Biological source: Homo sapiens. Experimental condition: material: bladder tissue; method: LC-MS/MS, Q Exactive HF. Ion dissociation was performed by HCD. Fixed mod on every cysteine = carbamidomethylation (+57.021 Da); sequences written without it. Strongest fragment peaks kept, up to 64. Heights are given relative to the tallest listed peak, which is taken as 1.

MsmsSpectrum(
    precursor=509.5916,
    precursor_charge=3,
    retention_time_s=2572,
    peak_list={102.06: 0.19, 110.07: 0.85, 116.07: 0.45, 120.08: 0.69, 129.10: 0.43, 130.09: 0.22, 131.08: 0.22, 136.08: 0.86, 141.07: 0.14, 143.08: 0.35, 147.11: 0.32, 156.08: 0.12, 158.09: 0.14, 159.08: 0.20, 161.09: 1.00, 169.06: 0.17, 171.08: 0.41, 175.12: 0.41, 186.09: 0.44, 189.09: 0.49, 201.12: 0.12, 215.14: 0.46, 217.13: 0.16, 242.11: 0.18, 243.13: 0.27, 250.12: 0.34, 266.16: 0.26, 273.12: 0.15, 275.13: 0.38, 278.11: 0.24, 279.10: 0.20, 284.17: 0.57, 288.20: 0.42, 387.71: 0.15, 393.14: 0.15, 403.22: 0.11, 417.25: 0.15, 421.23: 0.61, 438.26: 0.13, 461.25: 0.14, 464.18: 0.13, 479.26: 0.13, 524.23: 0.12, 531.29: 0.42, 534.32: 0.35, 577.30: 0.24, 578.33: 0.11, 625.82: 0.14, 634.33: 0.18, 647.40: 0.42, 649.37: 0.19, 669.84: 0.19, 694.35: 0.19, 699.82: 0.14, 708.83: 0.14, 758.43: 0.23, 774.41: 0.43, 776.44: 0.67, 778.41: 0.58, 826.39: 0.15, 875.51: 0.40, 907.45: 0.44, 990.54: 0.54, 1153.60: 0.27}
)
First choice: TSANYDVELLHHK (0.99)
Modifications: none
Calculated mass: 1525.7525 Da
Precursor mass error: +0.3 ppm
Matched intensity: 68%
Bonds covered: 11 of 12
Measured neutral mass: 1525.753 Da
Order not shown by the fragments: T1-S2
Fragment annotation:
102.06: imm. E
110.07: imm. H
129.10: y1-H2O
130.09: y1-NH3
131.08: SA-CO internal
136.08: imm. Y
141.07: SA-H2O internal
147.11: y1
158.09: AN-CO internal
159.08: SA internal
161.09: a2
171.08: b2-H2O
186.09: AN internal
189.09: b2
215.14: EL-CO internal
242.11: b3-H2O
243.13: EL internal
250.12: NY-CO internal
266.16: y2-H2O
273.12: SAN internal
275.13: HH internal
278.11: NY internal
279.10: YD internal
284.17: y2
393.14: NYD internal
403.22: y3-H2O
421.23: y3
438.26: y7++
464.18: ANYD internal
534.32: y4
577.30: y9++
625.82: y10-NH3++
634.33: y10++
647.40: y5
669.84: y11++
758.43: y6-H2O
776.44: y6
875.51: y7
990.54: y8
1153.60: y9